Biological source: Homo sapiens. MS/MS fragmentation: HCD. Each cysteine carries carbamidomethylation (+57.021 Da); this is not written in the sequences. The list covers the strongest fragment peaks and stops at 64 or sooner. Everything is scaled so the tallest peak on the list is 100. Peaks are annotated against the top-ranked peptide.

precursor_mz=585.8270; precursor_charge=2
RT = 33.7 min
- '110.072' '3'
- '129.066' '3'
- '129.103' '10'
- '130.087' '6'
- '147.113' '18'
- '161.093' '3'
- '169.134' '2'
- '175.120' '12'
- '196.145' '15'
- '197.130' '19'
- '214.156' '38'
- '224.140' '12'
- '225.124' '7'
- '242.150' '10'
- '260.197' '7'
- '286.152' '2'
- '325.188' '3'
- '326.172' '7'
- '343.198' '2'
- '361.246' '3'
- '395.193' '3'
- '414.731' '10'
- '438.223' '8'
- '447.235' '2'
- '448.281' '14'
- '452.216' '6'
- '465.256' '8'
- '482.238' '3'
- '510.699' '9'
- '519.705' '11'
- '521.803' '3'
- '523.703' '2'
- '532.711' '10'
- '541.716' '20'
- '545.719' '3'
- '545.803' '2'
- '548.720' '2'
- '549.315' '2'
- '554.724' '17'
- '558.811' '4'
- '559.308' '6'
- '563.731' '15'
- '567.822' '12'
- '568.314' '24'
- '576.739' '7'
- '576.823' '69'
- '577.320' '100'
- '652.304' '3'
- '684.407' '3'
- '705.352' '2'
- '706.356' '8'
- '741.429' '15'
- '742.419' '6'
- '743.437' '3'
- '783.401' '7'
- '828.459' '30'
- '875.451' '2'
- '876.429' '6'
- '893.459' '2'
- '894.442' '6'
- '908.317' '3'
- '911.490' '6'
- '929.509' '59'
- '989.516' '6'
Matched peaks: {"y1 +K": 147.113, "y2 +I": 260.197, "y3 +T": 361.246, "y4 +S": 448.281, "y6 +VH": 684.407, "y7 +G": 741.429, "y8 +S": 828.459, "y8^2": 414.731, "y9 +T": 929.509, "y9^2": 465.256, "y10^2 +L": 521.803, "b2 +QL": 242.150, "b3 +T": 343.198, "y1-18": 129.103, "y1-17": 130.087, "y9-18": 911.490, "b2-18": 224.140, "b2-17": 225.124, "b3-18": 325.188, "b3-17": 326.172, "b6-18": 568.314, "b7-17": 706.356, "b9-18": 893.459, "b9-17": 894.442, "b9-18^2": 447.235, "a2": 214.156, "precursor-18^2": 576.823, "precursor-17^2": 577.320, "immonium H": 110.072}
Peptide call: QLTSGVHSTIK
Estimated confidence: 0.99
Modifications: none | Precursor error: -0.8 ppm | Explained intensity: 67% | Backbone bonds with an ion: 9 of 10 | Source protein: Interferon-inducible protein AIM2 (AIM2, O14862) | Residues: 325-335 | Stretches of unproven order: V6-H7